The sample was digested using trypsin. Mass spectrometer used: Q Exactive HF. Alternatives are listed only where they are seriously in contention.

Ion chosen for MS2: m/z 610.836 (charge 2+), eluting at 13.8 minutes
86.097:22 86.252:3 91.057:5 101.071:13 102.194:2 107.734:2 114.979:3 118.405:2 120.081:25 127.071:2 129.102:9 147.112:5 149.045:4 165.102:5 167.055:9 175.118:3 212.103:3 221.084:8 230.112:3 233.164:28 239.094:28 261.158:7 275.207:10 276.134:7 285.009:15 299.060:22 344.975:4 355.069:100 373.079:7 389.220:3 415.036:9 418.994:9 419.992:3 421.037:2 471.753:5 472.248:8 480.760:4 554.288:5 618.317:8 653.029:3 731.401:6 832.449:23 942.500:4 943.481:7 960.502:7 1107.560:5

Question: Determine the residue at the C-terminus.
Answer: Lysine, symbol K.

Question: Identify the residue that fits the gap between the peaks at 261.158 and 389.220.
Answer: That is a gap of 128.062, so it matches glutamine (Q) (residue mass 128.059).

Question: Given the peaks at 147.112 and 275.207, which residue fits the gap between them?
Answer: The spacing of 128.095 matches lysine (K), whose residue mass is 128.095.

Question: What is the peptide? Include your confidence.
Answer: IFQTINNDKK - 99%

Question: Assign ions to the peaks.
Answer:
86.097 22 imm(L/I)
86.252 3 unassigned
91.057 5 unassigned
101.071 13 imm(Q)
102.194 2 unassigned
107.734 2 unassigned
114.979 3 unassigned
118.405 2 unassigned
120.081 25 imm(F)
127.071 2 unassigned
129.102 9 y1-H2O
147.112 5 y1
149.045 4 unassigned
165.102 5 unassigned
167.055 9 unassigned
175.118 3 unassigned
212.103 3 unassigned
221.084 8 unassigned
230.112 3 unassigned
233.164 28 a2
239.094 28 unassigned
261.158 7 b2
275.207 10 y2
276.134 7 unassigned
285.009 15 unassigned
299.060 22 unassigned
344.975 4 unassigned
355.069 100 unassigned
373.079 7 unassigned
389.220 3 b3
415.036 9 unassigned
418.994 9 unassigned
419.992 3 unassigned
421.037 2 unassigned
471.753 5 y8-H2O^2
472.248 8 b4-H2O
480.760 4 y8^2
554.288 5 y9^2
618.317 8 y5
653.029 3 unassigned
731.401 6 y6
832.449 23 y7
942.500 4 y8-H2O
943.481 7 y8-NH3
960.502 7 y8
1107.560 5 y9

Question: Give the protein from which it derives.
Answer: Elongation factor 2 (ASPBRDRAFT_400991, A0A1L9UWY7), residues 273 to 282.

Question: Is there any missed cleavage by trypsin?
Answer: 1 skipped, after K9.

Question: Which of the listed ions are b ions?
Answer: b2 and b3.

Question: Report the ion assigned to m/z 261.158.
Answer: That's b2 at m/z 261.158, in other words the first 2 residues (IF), charge 1+.